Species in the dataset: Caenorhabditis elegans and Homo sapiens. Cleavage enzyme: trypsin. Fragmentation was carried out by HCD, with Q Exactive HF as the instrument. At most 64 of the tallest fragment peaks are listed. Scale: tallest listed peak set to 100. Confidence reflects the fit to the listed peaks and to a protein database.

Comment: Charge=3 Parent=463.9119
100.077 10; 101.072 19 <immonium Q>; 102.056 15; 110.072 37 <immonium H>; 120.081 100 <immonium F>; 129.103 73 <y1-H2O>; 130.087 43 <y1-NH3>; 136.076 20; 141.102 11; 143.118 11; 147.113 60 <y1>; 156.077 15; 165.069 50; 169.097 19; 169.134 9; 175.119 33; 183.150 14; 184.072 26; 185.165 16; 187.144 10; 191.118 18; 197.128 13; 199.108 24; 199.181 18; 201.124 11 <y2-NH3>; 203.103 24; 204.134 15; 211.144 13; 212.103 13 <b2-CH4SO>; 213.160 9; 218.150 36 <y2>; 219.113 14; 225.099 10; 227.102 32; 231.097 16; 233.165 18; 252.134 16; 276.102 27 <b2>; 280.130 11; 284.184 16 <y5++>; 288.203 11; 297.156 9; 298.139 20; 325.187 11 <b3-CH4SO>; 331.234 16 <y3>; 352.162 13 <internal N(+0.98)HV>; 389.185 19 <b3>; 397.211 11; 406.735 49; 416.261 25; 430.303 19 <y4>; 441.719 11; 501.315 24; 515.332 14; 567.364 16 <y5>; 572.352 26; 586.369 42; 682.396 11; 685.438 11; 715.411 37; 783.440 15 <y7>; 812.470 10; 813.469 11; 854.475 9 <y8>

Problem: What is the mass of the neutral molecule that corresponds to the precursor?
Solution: Mass (neutral) 1388.714 Da, computed as (m/z − 1.00728) × 3.

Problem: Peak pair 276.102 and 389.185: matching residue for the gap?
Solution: The spacing comes out at 113.083. That corresponds to leucine or isoleucine (L/I), residue mass 113.084.

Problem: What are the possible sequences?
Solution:
  M(+15.99)QIFATN(+0.98)HVIAK: 99%

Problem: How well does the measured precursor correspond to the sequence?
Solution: The error is +1.2 ppm relative to the theoretical m/z of 463.9114.

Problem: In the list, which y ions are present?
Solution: y1, y2, y3, y4, y5, y7 and y8.

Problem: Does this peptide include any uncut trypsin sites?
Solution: It has none.